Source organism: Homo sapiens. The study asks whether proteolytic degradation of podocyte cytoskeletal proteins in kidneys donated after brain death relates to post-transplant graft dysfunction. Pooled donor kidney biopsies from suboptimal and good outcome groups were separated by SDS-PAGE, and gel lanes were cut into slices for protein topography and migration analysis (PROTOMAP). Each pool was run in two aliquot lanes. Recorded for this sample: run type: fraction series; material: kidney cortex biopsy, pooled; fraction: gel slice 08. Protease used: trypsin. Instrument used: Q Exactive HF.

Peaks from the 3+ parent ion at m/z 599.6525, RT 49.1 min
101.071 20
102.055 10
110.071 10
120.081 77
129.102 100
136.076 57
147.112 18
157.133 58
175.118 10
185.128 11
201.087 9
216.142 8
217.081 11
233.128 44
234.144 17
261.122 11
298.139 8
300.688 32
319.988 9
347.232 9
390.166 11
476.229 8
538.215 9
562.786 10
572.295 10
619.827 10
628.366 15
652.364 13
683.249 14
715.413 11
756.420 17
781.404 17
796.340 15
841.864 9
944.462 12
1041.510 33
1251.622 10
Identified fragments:
147.112 → y1 +K
234.144 → y2 +S
347.232 → y3 +L
652.364 → y6 +AAY
781.404 → y7 +E
944.462 → y8 +Y
1041.510 → y9 +P
185.128 → b2 +AL
628.366 → b6
756.420 → b7 +Q
129.102 → y1-18
157.133 → a2
390.166 → internal PYE
101.071 → Q immonium
102.055 → E immonium
136.076 → Y immonium
Plausible peptides: {"ALKDSLQPYEAAYLSK": 0.99}
Elemental formula: C82H129N19O26
Calculated monoisotopic mass: 1795.9356 Da
Error: +0.0 ppm
Matched intensity: 55%
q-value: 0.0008
Source protein: Conserved oligomeric Golgi complex subunit 5 (COG5, Q9UP83)
Protein positions: 473-488
Stretches of unproven order: A1-L2, K3-L6, A11-Y13